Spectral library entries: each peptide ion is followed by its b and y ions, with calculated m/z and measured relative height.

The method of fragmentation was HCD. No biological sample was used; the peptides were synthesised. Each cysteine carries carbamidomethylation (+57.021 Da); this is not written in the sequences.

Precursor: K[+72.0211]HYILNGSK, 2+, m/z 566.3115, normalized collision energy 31
147.113  802 y1
234.145  101 y2
291.166  112 y3
338.182  999 b2
405.209  338 y4
449.743  138 b7++
466.253  410 y8++
501.246  250 b3
518.293  370 y5
614.330  126 b4
631.377  111 y6
727.414  57 b5
794.441  712 y7
841.457  36 b6
898.478  10 b7
931.500  138 y8
985.510  13 b8

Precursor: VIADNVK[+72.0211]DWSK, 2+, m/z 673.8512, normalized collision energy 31
147.113  111 y1
213.160  676 b2
234.145  168 y2
284.197  96 b3
399.224  39 b4
417.721  11 y6++
420.224  256 y3
474.743  13 y7++
513.267  40 b5
532.256  4 y8++
535.251  285 y4
567.775  8 y9++
612.335  31 b6
624.317  16 y10++
735.367  438 y5
812.451  5 b7
834.436  130 y6
927.478  5 b8
948.479  205 y7
1063.505  259 y8
1113.557  4 b9
1134.543  999 y9
1200.589  1 b10
1247.627  53 y10

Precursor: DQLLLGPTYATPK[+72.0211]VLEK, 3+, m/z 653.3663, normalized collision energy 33
147.113  211 y1
244.093  999 b2
276.155  61 y2
357.177  580 b3
389.239  90 y3
393.242  222 y6++
443.766  36 y7++
470.261  258 b4
488.308  113 y4
583.345  93 b5
640.366  110 b6
659.866  47 y11++
688.424  72 y5
785.477  823 y6
838.467  52 b8
886.524  343 y7
957.562  252 y8
1120.625  140 y9
1221.672  58 y10
1318.725  31 y11
1375.747  50 y12

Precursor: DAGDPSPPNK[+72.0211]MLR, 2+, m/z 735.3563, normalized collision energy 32
175.119  201 y1
187.071  404 b2
244.093  279 b3
288.203  47 y2
359.120  248 b4
415.731  80 y6++
419.243  27 y3
456.173  49 b5
464.258  999 y7++
507.774  69 y8++
543.205  84 b6
556.300  185 y9++
619.360  29 y4
648.300  19 b12++
733.403  20 y5
830.455  341 y6
927.508  682 y7
1014.540  91 y8
1111.593  583 y9
1226.620  12 y10

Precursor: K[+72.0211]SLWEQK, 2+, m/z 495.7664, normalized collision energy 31
147.113  477 y1
275.171  378 y2
288.155  488 b2
294.163  8 b4++
352.192  6 y5++
395.708  16 y6++
401.239  489 b3
404.214  299 y3
422.714  7 b6++
587.319  90 b4
590.293  501 y4
703.377  686 y5
716.361  96 b5
790.409  999 y6
844.420  31 b6

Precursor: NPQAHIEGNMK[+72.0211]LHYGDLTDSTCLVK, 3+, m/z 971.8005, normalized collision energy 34
147.113  999 y1
246.181  170 y2
340.162  375 b3
411.199  173 b4
548.258  156 b5
1092.489  313 b10
1405.689  321 b12

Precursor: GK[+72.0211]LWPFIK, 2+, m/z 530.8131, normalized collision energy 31
147.113  192 y1
258.145  999 b2
260.197  92 y2
371.229  234 b3
401.218  13 b6++
402.244  42 y6++
407.265  59 y3
502.302  12 y7++
504.318  961 y4
557.308  26 b4
690.397  346 y5
801.429  8 b6
803.481  596 y6
914.513  16 b7